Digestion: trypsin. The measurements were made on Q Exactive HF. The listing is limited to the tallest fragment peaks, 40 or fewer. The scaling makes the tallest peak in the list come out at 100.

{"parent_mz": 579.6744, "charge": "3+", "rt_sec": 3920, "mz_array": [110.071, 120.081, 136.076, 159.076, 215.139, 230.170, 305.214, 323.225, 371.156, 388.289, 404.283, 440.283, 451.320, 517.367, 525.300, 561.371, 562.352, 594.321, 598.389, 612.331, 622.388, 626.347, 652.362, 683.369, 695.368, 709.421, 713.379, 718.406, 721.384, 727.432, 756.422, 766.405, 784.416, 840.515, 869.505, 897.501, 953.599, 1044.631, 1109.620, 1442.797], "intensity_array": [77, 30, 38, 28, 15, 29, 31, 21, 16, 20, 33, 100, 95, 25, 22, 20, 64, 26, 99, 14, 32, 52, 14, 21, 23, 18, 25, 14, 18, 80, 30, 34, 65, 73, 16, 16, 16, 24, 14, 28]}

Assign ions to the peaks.
120.08: F immonium, 136.08: Y immonium, 159.08: int(SA), 305.21: cleaved tag, 451.32: y1, 598.39: y2, 626.35: b3, 695.37: b4-H2O, 709.42: y3-H2O, 713.38: b4, 727.43: y3, 756.42: a5, 766.41: b5-H2O, 784.42: b5, 840.52: y4, 869.51: a6, 897.50: b6, 953.60: y5

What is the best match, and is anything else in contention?
[+304.2071]-TGYSAILEFK[+304.2071]
Assignment confidence: 0.99
Not ruled out: n/a

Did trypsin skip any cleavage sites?
None present.